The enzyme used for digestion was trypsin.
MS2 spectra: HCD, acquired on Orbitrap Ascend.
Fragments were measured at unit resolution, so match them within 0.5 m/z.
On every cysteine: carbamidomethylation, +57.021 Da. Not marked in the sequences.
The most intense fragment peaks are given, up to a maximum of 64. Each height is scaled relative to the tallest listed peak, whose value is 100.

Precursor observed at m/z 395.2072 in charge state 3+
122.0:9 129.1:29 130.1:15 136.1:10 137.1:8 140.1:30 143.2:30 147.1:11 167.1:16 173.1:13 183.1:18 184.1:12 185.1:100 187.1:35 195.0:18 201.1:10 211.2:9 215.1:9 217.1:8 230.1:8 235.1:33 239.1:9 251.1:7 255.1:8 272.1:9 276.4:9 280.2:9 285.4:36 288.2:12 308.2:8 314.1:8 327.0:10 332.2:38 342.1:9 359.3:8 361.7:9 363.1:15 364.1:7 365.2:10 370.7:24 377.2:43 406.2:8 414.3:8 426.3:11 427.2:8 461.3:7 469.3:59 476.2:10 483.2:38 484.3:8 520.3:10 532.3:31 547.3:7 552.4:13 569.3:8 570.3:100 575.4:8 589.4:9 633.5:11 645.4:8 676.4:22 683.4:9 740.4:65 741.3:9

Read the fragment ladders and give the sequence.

From precursor m/z 395.2072 and charge 3+, the neutral mass comes to 1182.600 Da.

The y series goes from the C-terminus, and its starting value is water plus a proton (19.018):
y 185.1: +166.1 = a gap of unknown composition
y 332.2: +147.1 = F
y 469.3: +137.1 = H
y 570.3: +101.0 = T
y 683.4: +113.1 = L/I
y 740.4: +57.0 = G
Difference between MH+ and the last y ion: 443.2 = a gap of unknown composition

From these steps alone: [443.2]GLTHF[166.1]. Read L as L or I.

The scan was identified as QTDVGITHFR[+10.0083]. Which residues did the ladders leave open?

Gap 443.2 -> QTDV (443.202)
Gap 166.1 -> R[+10.0083] (166.109)
Calculated mass 1182.602 Da; observed 1182.600 Da.

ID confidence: 0.99
What each peak is:
- 185.1: y1 +R[+10.0083]
- 332.2: y2 +F
- 469.3: y3 +H
- 235.1: y3^2
- 570.3: y4 +T
- 683.4: y5 +I
- 342.1: y5^2
- 740.4: y6 +G
- 370.7: y6^2
- 230.1: b2 +QT
- 251.1: b5^2 +DVG
- 314.1: y2-H2O
- 483.2: b5-H2O
- 484.3: b5-H2O isotope
- 741.3: y6 isotope